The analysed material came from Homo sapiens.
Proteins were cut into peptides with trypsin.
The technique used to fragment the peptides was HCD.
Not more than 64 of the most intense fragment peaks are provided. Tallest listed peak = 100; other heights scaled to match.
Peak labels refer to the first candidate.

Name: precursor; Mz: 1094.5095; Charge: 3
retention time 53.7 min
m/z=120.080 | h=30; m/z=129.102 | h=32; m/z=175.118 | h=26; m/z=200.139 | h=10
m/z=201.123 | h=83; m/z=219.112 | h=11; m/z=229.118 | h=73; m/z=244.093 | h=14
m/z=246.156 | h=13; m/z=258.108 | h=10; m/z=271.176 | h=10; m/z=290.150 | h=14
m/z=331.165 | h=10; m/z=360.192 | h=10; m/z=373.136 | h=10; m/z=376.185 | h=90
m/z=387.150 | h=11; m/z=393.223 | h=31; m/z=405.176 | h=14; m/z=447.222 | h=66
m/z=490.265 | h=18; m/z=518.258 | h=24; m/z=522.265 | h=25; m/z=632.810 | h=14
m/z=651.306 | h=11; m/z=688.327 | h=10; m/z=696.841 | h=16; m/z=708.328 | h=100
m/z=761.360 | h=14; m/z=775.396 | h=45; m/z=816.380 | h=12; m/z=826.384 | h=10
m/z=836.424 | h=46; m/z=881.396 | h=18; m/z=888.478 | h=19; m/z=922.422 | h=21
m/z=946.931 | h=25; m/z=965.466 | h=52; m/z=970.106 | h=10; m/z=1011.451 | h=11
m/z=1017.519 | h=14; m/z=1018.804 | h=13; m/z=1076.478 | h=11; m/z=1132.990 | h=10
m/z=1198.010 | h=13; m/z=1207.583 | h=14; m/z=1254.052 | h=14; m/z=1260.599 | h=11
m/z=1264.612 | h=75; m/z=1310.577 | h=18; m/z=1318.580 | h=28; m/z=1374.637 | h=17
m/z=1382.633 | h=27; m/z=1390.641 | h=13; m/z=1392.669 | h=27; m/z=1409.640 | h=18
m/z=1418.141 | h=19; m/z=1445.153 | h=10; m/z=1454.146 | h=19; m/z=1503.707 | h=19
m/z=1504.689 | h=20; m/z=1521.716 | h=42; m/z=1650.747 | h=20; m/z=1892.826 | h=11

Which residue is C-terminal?
Arginine, written R.

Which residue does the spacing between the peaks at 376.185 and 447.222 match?
The interval measures 71.037 and matches alanine (A), residue mass 71.037.

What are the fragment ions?
175.118 [y1 +R], 246.156 [y2 +A], 393.223 [y3 +F], 522.265 [y4 +E], 651.306 [y5 +E], 708.328 [y6 +G], 836.424 [y7 +K], 965.466 [y8 +E], 1207.583 [y10 +LE], 1264.612 [y11 +G], 632.810 [y11^2], 1392.669 [y12 +Q], 696.841 [y12^2], 1521.716 [y13 +E], 761.360 [y13^2], 1650.747 [y14 +E], 946.931 [y16^2 +NQ], 1011.451 [y17^2 +E], 1132.990 [y19^2 +NE], 1254.052 [y21^2 +LE], 1318.580 [y22^2 +E], 1382.633 [y23^2 +K], 1418.141 [y24^2 +A], 229.118 [b2 +DI], 376.185 [b3 +F], 447.222 [b4 +A], 518.258 [b5 +A], 775.396 [b7 +KE], 888.478 [b8 +L], 1017.519 [b9 +E], 1260.599 [b11 +NE], 816.380 [b14^2 +ENQ], 1445.153 [b25^2], 688.327 [y12-17^2], 1504.689 [y13-17], 881.396 [y15-17^2], 1409.640 [y24-17^2], 201.123 [a2], 490.265 [a5], 200.139 [AK internal], 219.112 [FA internal], 244.093 [EN internal], 258.108 [QE internal], 271.176 [AAK internal], 290.150 [FAA internal], 373.136 [ENE internal], 387.150 [QEE internal], 120.080 [imm F]

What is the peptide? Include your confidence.
DIFAAKELENEENQEEQGLEEKGEEFAR
Confidence: firm

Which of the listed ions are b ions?
b2, b3, b4, b5, b7, b8, b9, b11, b14 and b25.

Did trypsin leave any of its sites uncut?
Uncut after K6 and K22; total 2.